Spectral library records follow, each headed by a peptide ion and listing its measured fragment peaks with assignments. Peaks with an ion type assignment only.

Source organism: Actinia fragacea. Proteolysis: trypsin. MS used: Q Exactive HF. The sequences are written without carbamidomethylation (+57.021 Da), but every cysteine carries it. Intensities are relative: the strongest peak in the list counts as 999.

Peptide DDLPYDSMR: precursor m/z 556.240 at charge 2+
- 104.053   44 "imm M"
- 136.075   213 "imm Y"
- 158.092   43 "y1-NH3"
- 175.119   367 "y1"
- 203.066   112 "a2"
- 231.061   229 "b2"
- 384.669   291 "y6^2+"
- 393.190   173 "y3"
- 508.217   180 "y4"
- 671.280   274 "y5"
- 751.313   42 "y6-NH3"
- 768.332   999 "y6"
- 881.414   36 "y7"
Chance of being right: 99%

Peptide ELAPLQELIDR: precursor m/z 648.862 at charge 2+
- 101.071   153 "imm Q"
- 102.055   117 "a1"
- 175.118   479 "y1"
- 215.138   591 "a2"
- 243.133   420 "b2"
- 339.201   166 "internal PLQ"
- 403.229   133 "y3"
- 492.277   576 "y8^2+"
- 516.311   135 "y4"
- 527.794   130 "y9^2+"
- 645.354   290 "y5"
- 773.413   621 "y6"
- 886.495   390 "y7"
- 983.549   999 "y8"
- 1054.582   249 "y9"
Chance of being right: 99%

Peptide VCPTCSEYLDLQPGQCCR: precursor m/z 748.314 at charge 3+
- 101.071   78 "imm Q"
- 133.042   35 "imm C(cam)"
- 136.075   250 "imm Y"
- 175.118   59 "y1"
- 199.107   27 "internal PT"
- 201.123   103 "internal LD-CO"
- 229.118   100 "internal LD"
- 232.111   33 "a2"
- 242.149   64 "internal LQ"
- 260.106   136 "b2"
- 359.136   52 "internal CPT"
- 389.159   341 "y6^2+"
- 392.181   59 "internal YLD"
- 454.228   158 "internal DLQP"
- 495.178   50 "y3"
- 575.210   55 "internal PTCSE"
- 618.236   28 "b5"
- 623.234   28 "y4"
- 680.256   104 "y5"
- 738.274   51 "internal PTCSEY"
- 760.290   46 "y6-NH3"
- 777.310   999 "y6"
- 816.296   30 "b7-H2O"
- 834.309   124 "b7"
- 888.347   60 "y7-NH3"
- 905.367   101 "y7"
- 997.365   85 "b8"
- 1018.447   29 "y8"
- 1133.473   37 "y9"
- 1225.479   55 "b10"
Chance of being right: 99%

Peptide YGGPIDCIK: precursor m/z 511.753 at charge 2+
- 127.086   65 "internal GP-CO"
- 129.102   146 "y1-H2O"
- 130.086   80 "y1-NH3"
- 133.043   20 "imm C(cam)"
- 136.075   999 "imm Y"
- 147.112   167 "y1"
- 155.081   84 "internal GP"
- 193.097   95 "a2"
- 212.102   20 "internal GGP"
- 221.091   181 "b2"
- 260.196   24 "y2"
- 276.064   25 "internal DC"
- 278.112   50 "b3"
- 326.169   38 "internal PID"
- 373.198   188 "y6^2+"
- 389.149   27 "internal IDC"
- 401.709   26 "y7^2+"
- 420.226   105 "y3"
- 486.200   23 "internal PIDC"
- 535.252   200 "y4"
- 648.337   147 "y5"
- 745.388   142 "y6"
- 802.410   160 "y7"
- 841.416   28 "y8-H2O"
- 859.431   404 "y8"
Chance of being right: 99%